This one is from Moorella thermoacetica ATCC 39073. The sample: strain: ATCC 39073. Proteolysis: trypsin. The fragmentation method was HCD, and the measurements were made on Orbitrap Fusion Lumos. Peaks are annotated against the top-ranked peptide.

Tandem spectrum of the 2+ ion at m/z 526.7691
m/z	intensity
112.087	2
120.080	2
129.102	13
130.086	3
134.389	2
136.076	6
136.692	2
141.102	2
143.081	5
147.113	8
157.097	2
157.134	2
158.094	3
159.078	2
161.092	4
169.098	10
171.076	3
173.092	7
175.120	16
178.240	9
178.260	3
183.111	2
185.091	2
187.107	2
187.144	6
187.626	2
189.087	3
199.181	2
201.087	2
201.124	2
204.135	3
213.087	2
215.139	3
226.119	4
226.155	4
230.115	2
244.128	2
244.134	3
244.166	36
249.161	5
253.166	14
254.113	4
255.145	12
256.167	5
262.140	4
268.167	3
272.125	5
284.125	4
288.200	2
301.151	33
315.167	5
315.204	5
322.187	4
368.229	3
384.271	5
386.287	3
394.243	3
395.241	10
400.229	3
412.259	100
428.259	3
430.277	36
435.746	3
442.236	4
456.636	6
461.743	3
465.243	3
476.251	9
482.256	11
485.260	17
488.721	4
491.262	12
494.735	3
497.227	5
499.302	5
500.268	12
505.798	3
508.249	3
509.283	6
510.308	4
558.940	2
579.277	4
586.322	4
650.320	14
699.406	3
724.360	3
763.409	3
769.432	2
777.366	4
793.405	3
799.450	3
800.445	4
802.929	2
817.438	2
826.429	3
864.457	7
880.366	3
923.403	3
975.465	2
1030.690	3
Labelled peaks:
y1 +K	147.113
y2 +D	262.140
y4 +M(+15.99)V	508.249
y5 +A	579.277
y6 +A	650.320
y7 +L	763.409
y8 +T	864.457
b2 +ST	189.087
y1-18	129.102
y1-17	130.086
y2-18	244.128
y6-64	586.322
y7-64	699.406
b2-18	171.076
b3-18	272.125
a2	161.092
Rank 1: STTLAAM(+15.99)VDK
Posterior probability: 90%
Formula: C43H77N11O17S
Mass error: +1.6 ppm
Share of listed intensity explained: 13%
Cleavages seen: 7 of 9
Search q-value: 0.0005